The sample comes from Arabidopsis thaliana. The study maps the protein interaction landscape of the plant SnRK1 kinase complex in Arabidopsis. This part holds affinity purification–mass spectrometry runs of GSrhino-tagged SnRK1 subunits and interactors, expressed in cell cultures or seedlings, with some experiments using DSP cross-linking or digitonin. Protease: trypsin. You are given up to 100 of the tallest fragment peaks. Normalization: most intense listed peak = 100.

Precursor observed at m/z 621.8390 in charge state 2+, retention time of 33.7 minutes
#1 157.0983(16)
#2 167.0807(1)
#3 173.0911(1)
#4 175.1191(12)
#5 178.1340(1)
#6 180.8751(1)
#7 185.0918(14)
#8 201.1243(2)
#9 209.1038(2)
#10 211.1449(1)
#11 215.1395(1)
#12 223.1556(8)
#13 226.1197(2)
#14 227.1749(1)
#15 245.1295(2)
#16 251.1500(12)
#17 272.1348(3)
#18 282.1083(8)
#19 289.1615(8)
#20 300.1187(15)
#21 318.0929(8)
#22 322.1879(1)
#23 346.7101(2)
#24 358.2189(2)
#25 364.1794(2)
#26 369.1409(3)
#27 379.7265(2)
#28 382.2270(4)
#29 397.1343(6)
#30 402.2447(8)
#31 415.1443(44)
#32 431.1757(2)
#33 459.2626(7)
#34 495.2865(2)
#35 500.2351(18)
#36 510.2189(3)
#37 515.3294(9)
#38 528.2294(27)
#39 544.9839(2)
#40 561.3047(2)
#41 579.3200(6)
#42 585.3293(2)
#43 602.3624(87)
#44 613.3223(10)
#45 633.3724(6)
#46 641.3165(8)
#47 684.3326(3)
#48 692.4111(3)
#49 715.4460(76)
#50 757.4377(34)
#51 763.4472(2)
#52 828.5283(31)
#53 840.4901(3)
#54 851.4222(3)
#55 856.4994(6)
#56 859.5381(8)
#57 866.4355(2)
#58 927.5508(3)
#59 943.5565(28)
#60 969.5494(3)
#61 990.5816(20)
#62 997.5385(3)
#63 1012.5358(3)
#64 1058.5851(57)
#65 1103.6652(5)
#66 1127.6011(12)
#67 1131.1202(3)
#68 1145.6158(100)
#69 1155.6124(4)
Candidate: PSDDLISLLNR
Chance of being right: 0.99
Also possible: none
Mods: none
Monoisotopic mass: 1241.6616 Da
Mass error: +1.5 ppm
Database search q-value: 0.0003
Residues the ladder does not order: none
Ion assignments: y10 (1145.6158) | y5 (602.3624) | y6 (715.4460) | y9 (1058.5851) | b4 (415.1443) | y7 (828.5283) | y8 (943.5565) | b5 (528.2294) | a5 (500.2351) | a2 (157.0983) | b3 (300.1187) | b2 (185.0918) | y10-H2O (1127.6011) | y1 (175.1191) | parent-NH3^2 (613.3223) | y4 (515.3294) | b3-H2O (282.1083) | b6 (641.3165) | y2 (289.1615) | internal-SDD (318.0929) | y3 (402.2447) | b4-H2O (397.1343) | b5-H2O (510.2189) | y2-NH3 (272.1348) | internal-SDDL (431.1757) | y5-NH3 (585.3293) | internal-IS (201.1243) | internal-LI (227.1749) | b2-H2O (167.0807)